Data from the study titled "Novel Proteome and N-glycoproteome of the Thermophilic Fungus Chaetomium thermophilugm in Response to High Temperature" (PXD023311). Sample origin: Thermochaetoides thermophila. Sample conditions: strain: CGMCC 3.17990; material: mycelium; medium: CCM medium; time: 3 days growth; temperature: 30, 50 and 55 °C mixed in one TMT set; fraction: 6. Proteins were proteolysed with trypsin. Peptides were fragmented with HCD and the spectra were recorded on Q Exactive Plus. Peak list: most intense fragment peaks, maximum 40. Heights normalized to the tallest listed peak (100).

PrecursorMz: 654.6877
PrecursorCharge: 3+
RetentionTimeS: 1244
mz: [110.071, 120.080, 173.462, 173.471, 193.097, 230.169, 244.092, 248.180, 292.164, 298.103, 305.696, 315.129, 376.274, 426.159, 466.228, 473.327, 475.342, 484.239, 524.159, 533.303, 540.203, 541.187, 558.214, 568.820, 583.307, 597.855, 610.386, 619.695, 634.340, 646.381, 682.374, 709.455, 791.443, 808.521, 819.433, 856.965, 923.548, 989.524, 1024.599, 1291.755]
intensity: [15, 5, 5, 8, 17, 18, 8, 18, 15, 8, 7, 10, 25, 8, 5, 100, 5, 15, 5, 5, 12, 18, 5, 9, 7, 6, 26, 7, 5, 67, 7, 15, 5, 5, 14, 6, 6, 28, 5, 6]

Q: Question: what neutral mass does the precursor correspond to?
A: 1961.041 Da = 3 × (m/z − 1.00728).

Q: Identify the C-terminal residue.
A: Residue: lysine (K).

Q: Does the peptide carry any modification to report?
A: Yep: a TMT 6/10/11-plex tag on K16.

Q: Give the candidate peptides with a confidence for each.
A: QGEQDIPGLTDVVHPK[TMT6plex]
Est. probability: 99%

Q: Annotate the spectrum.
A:
ion	m/z
immonium H	110.071
cleaved tag	230.169
int(QD)	244.092
b(3)-NH3	298.103
y(3)++	305.696
b(3)	315.129
y(1)	376.274
b(4)-NH3	426.159
y(2)	473.327
int(PGLTD)	484.239
b(5)-H2O	540.203
b(5)-NH3	541.187
b(5)	558.214
int(PGLTDV)	583.307
y(9)++	597.855
y(3)	610.386
y(10)++	646.381
y(4)	709.455
y(5)	808.521
y(6)	923.548
y(7)	1024.599
y(10)	1291.755

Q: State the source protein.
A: 40S ribosomal protein S6 (CTHT_0005340, G0RY43, Chaetomium thermophilum), residues 116 to 131.

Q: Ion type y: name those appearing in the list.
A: y1, y2, y3, y4, y5, y6, y7, y9 and y10.